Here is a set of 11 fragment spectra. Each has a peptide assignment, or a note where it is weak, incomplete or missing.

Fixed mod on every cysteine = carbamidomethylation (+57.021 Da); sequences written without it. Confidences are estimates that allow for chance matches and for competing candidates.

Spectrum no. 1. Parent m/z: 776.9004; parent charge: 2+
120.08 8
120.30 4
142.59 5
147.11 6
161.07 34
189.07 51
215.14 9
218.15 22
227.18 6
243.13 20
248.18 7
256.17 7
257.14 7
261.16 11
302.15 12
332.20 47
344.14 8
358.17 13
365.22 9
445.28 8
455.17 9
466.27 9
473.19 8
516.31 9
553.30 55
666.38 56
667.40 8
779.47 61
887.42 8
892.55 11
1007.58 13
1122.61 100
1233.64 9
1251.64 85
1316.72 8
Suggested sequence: GMLEN(deam)DLLLSTFAK - 99%
Calculated mass: 1551.7854 Da; Backbone bonds with an ion: 11 of 13
Annotation: 120.08 (imm F); 147.11 (y1); 161.07 (a2); 189.07 (b2); 215.14 (internal-LE-CO); 218.15 (y2); 227.18 (internal-LL); 243.13 (internal-LE); 302.15 (b3); 344.14 (internal-N(deam)DL); 365.22 (y3); 473.19 (internal-LEN(deam)D); 553.30 (y5); 666.38 (y6); 779.47 (y7); 887.42 (b8); 892.55 (y8); 1007.58 (y9); 1122.61 (y10); 1233.64 (y11-H2O); 1251.64 (y11)

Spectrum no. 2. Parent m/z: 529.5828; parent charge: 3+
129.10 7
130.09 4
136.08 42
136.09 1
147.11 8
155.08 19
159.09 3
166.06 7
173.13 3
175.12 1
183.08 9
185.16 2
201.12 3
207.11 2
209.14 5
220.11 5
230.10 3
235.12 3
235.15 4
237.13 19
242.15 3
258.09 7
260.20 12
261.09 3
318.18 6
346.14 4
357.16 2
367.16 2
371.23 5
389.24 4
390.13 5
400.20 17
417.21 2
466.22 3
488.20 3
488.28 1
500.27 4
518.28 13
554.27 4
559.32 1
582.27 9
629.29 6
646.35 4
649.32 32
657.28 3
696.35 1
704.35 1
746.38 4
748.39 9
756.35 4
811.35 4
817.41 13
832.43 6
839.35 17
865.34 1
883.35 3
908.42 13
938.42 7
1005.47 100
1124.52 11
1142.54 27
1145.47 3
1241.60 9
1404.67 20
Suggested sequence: (pyro)-EAYVHPCVMEELK - 75%
Annotation: 129.10 (y1-H2O); 130.09 (y1-NH3); 136.08 (imm Y); 147.11 (y1); 155.08 (a2); 183.08 (b2); 209.14 (internal-VH-CO); 230.10 (internal-PC-CO); 235.12 (internal-HP); 237.13 (internal-VH); 258.09 (internal-PC); 260.20 (y2); 261.09 (internal-ME); 346.14 (b3); 357.16 (internal-PCV); 371.23 (y3-H2O); 389.24 (y3); 390.13 (internal-MEE); 400.20 (internal-YVH); 488.20 (internal-PCVM); 500.27 (y4-H2O); 518.28 (y4); 554.27 (a5); 582.27 (b5); 649.32 (y5); 748.39 (y6); 811.35 (a7); 839.35 (b7); 908.42 (y7); 938.42 (b8); 1005.47 (y8); 1124.52 (y9-H2O); 1142.54 (y9); 1241.60 (y10); 1404.67 (y11)

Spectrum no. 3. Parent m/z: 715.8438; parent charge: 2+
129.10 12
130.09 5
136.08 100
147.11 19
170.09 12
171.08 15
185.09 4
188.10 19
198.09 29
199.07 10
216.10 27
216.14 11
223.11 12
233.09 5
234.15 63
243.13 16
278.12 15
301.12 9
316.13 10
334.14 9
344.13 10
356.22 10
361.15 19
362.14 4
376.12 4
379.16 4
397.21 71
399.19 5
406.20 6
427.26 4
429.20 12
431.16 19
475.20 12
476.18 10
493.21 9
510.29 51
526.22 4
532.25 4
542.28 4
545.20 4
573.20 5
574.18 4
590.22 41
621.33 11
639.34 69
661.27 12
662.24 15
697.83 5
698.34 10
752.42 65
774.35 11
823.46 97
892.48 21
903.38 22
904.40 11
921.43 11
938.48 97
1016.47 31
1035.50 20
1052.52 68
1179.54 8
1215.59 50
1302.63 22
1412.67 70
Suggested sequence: QSYNN(deam)AIELYSK - 99%
Calculated mass: 1429.6725 Da; Backbone bonds with an ion: 11 of 11; Protein's organism: Trichoplusia ni
Annotation: 129.10 (y1-H2O); 130.09 (y1-NH3); 136.08 (imm Y); 147.11 (y1); 188.10 (a2); 198.09 (b2-H2O); 199.07 (b2-NH3); 216.10 (b2); 216.14 (y2-H2O); 234.15 (y2); 243.13 (internal-IE); 278.12 (internal-YN); 301.12 (internal-NN(deam)A); 356.22 (internal-IEL); 361.15 (b3-H2O); 362.14 (b3-NH3); 379.16 (b3); 397.21 (y3); 406.20 (internal-ELY); 429.20 (internal-N(deam)AIE); 475.20 (b4-H2O); 493.21 (b4); 510.29 (y4); 590.22 (b5-H2O); 621.33 (y5-H2O); 639.34 (y5); 662.24 (b6-NH3); 752.42 (y6); 774.35 (b7-H2O); 823.46 (y7); 903.38 (b8-H2O); 938.48 (y8); 1016.47 (b9-H2O); 1035.50 (y9-NH3); 1052.52 (y9); 1179.54 (b10-H2O); 1215.59 (y10); 1302.63 (y11)

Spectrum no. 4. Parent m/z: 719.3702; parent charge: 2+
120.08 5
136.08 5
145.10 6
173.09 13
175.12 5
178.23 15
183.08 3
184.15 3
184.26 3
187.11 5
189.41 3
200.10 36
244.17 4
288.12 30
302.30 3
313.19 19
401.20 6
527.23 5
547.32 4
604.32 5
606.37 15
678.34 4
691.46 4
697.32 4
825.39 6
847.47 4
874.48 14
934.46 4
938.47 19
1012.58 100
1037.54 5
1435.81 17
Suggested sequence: TADLVLM(ox)MLDATK - 85% / TADLVLMM(ox)LDATK - 15%
The site of the modification is ambiguous.
Calculated mass: 1436.7255 Da; Backbone bonds with an ion: 7 of 12
Annotation (best match): 145.10 (a2); 173.09 (b2); 288.12 (b3); 401.20 (b4); 547.32 (y5); 678.34 (y6); 825.39 (y7); 874.48 (y8-CH4SO); 938.47 (y8); 1037.54 (y9)

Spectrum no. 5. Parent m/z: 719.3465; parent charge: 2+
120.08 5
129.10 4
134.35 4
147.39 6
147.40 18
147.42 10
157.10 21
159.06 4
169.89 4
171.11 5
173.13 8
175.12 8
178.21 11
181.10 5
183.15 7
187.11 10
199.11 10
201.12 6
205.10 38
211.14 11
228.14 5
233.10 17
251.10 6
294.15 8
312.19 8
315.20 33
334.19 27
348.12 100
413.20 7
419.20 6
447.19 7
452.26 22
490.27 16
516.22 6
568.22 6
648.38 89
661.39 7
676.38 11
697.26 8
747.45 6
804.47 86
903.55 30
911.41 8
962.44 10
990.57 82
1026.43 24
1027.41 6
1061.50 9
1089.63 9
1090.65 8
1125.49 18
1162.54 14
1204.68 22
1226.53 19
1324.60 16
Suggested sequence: LPTVDTIENCM(ox)K as its M+1 isotope - 80%
Annotation: 129.10 (y1-H2O); 183.15 (a2); 211.14 (b2); 294.15 (y2); 312.19 (b3); 447.19 (y7-H2O++); 568.22 (y4); 697.26 (y5); 911.41 (y7); 1026.43 (y8); 1125.49 (y9); 1162.54 (y10-CH4SO); 1226.53 (y10)

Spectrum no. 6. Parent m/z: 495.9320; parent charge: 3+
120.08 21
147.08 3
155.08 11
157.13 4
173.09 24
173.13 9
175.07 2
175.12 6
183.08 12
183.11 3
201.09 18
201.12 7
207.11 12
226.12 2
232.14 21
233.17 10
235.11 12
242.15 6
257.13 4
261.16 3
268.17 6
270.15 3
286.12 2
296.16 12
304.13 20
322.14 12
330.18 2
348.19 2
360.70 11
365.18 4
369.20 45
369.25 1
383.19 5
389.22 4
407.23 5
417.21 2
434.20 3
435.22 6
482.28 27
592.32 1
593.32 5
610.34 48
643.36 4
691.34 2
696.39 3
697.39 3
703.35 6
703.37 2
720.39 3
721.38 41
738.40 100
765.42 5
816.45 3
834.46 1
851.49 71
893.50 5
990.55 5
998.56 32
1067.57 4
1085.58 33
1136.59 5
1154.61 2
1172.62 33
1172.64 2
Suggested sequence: EALSSFIQQIHGR - 99%
Calculated mass: 1484.7736 Da; Backbone bonds with an ion: 11 of 12
Annotation: 120.08 (imm F); 147.08 (internal-SS-CO); 173.09 (a2); 173.13 (internal-LS-CO); 175.07 (internal-SS); 175.12 (y1); 183.08 (b2-H2O); 183.11 (internal-LS-H2O); 201.09 (b2); 201.12 (internal-LS); 207.11 (internal-SF-CO); 232.14 (y2); 233.17 (internal-FI-CO); 235.11 (internal-SF); 242.15 (internal-IQ); 257.13 (internal-QQ); 261.16 (internal-FI); 296.16 (b3-H2O); 304.13 (internal-SSF-H2O); 322.14 (internal-SSF); 330.18 (internal-SFI-H2O); 348.19 (internal-SFI); 369.20 (y3); 383.19 (b4-H2O); 389.22 (internal-FIQ); 435.22 (internal-LSSF); 482.28 (y4); 593.32 (y5-NH3); 610.34 (y5); 643.36 (y11++); 721.38 (y6-NH3); 738.40 (y6); 834.46 (y7-NH3); 851.49 (y7); 998.56 (y8); 1067.57 (y9-H2O); 1085.58 (y9); 1154.61 (y10-H2O); 1172.62 (y10)

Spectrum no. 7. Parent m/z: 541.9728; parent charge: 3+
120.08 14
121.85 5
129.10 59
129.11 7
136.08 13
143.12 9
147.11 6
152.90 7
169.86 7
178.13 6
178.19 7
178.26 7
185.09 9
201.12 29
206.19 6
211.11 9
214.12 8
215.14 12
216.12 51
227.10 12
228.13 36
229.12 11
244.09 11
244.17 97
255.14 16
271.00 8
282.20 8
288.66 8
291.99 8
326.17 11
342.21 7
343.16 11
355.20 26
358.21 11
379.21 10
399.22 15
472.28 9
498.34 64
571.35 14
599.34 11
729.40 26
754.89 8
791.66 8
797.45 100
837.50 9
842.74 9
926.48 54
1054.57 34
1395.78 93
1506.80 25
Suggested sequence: VQDIIKEPEVVEPK as its M+1 isotope - 99%
Calculated mass: 1621.8927 Da; Backbone bonds with an ion: 9 of 13; Protein's organism: Trichoplusia ni
Annotation: 129.10 (y1-H2O); 147.11 (y1); 201.12 (internal-DI-CO); 211.11 (b2-NH3); 227.10 (internal-EP); 228.13 (b2); 229.12 (internal-DI); 244.09 (internal-QD); 244.17 (y2); 326.17 (internal-PEV); 342.21 (internal-DII); 343.16 (b3); 355.20 (y3-H2O); 399.22 (y7++); 472.28 (y4); 571.35 (y5); 797.45 (y7); 926.48 (y8); 1054.57 (y9); 1395.78 (y12); 1506.80 (y13-NH3)

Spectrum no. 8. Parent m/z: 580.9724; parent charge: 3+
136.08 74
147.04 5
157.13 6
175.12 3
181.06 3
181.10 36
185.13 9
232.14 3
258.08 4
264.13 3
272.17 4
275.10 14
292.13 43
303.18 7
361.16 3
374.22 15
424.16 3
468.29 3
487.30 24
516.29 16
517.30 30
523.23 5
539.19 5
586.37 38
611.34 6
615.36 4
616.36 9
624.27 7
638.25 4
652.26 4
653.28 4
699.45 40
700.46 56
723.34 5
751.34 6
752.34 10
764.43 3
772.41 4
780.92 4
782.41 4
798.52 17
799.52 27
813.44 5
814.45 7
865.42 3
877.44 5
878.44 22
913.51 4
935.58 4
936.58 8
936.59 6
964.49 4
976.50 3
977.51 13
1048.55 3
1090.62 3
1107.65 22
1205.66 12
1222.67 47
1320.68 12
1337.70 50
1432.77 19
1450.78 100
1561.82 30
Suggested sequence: YQLDN(deam)GNHVIVLAAGR - 55% / YQLDNGN(deam)HVIVLAAGR - 45%
The site of the modification is ambiguous.
Protein's organism: Trichoplusia ni
Annotation (best match): 136.08 (imm Y); 175.12 (y1); 232.14 (y2); 264.13 (a2); 275.10 (b2-NH3); 292.13 (b2); 303.18 (y3); 374.22 (y4); 424.16 (internal-N(deam)GNH); 468.29 (y9++); 487.30 (y5); 586.37 (y6); 611.34 (y12++); 699.45 (y7); 780.92 (y15-NH3++); 798.52 (y8); 935.58 (y9); 1432.77 (y14-NH3)

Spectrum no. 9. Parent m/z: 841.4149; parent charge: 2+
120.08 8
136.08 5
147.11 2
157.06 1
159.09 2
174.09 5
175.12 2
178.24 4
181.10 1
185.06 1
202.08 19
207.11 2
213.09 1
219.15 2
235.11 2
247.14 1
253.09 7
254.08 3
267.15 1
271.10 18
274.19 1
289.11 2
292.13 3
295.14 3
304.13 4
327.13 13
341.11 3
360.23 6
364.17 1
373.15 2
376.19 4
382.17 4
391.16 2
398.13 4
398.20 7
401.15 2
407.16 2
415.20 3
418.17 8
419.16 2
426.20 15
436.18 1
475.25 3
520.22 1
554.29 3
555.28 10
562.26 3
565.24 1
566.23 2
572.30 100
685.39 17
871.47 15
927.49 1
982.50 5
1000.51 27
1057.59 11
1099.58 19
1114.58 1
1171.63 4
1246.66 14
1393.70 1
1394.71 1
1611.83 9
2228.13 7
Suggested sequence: NSSFFVEWIPN(deam)NVK - 95%
Calculated mass: 1680.8148 Da; Backbone bonds with an ion: 11 of 13
Annotation: 120.08 (imm F); 147.11 (y1); 159.09 (imm W); 174.09 (a2); 185.06 (b2-NH3); 202.08 (b2); 207.11 (internal-SF-CO); 213.09 (internal-PN(deam)); 219.15 (internal-FV-CO); 235.11 (internal-SF); 247.14 (internal-FV); 267.15 (internal-FF-CO); 271.10 (b3-H2O); 289.11 (b3); 295.14 (internal-FF); 327.13 (internal-PN(deam)N); 360.23 (y3); 364.17 (internal-SFF-H2O); 376.19 (internal-FVE); 382.17 (internal-SFF); 415.20 (internal-VEW); 418.17 (b4-H2O); 419.16 (b4-NH3); 426.20 (internal-PN(deam)NV); 436.18 (b4); 475.25 (y4); 555.28 (y5-NH3); 562.26 (internal-FVEW); 565.24 (b5-H2O); 566.23 (b5-NH3); 572.30 (y5); 685.39 (y6); 871.47 (y7); 982.50 (y8-H2O); 1000.51 (y8); 1099.58 (y9); 1246.66 (y10); 1393.70 (y11)

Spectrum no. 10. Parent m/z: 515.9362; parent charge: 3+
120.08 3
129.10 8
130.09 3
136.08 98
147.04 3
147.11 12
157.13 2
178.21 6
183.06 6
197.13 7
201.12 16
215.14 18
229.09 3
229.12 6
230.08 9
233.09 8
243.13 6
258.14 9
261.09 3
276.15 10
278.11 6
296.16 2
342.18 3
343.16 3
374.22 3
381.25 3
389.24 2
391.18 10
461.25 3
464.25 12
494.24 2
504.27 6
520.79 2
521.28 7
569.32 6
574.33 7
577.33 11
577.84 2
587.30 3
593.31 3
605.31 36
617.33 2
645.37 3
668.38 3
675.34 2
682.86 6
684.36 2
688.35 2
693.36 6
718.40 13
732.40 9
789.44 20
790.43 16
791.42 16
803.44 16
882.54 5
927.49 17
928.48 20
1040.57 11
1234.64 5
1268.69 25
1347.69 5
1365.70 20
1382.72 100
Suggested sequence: YNN(deam)LLHVNSTLEK - 90%
Calculated mass: 1544.7835 Da; Backbone bonds with an ion: 9 of 12; Protein's organism: Trichoplusia ni
Annotation: 129.10 (y1-H2O); 130.09 (y1-NH3); 136.08 (imm Y); 147.11 (y1); 197.13 (internal-TL-H2O); 201.12 (internal-N(deam)L-CO); 215.14 (internal-TL); 229.12 (internal-N(deam)L); 230.08 (internal-NN(deam)); 243.13 (internal-LE); 258.14 (y2-H2O); 261.09 (b2-NH3); 276.15 (y2); 278.11 (b2); 343.16 (internal-NN(deam)L); 389.24 (y3); 464.25 (y8++); 520.79 (y9++); 577.33 (y5); 682.86 (y12-H2O++); 790.43 (y7); 927.49 (y8); 1040.57 (y9); 1268.69 (y11); 1365.70 (y12-NH3); 1382.72 (y12)

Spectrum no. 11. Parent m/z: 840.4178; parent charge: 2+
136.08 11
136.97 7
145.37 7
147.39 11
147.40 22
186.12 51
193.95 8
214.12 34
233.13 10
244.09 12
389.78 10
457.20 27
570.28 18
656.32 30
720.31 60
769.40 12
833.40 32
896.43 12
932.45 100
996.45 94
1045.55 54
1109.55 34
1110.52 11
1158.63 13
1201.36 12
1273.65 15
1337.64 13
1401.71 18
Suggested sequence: NVQDLIYISHSM(ox)SR as its M+1 isotope - 95%
Calculated mass: 1677.8145 Da; Backbone bonds with an ion: 7 of 13; Protein's organism: Trichoplusia ni
Annotation: 136.08 (imm Y); 186.12 (a2); 214.12 (b2); 244.09 (internal-QD); 457.20 (b4); 570.28 (b5); 720.31 (y6); 769.40 (y7-CH4SO); 833.40 (y7); 996.45 (y8); 1045.55 (y9-CH4SO); 1109.55 (y9); 1158.63 (y10-CH4SO); 1273.65 (y11-CH4SO); 1337.64 (y11); 1401.71 (y12-CH4SO)

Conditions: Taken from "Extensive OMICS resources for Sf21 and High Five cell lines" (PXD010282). Organisms in this study: Spodoptera frugiperda and Trichoplusia ni. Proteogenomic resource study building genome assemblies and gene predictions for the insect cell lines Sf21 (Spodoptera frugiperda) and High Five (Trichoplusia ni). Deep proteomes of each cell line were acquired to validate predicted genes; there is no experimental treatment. The protease used was trypsin. The peak lists were processed by MaxQuant, which moves fragments of known charge to their 1+ m/z.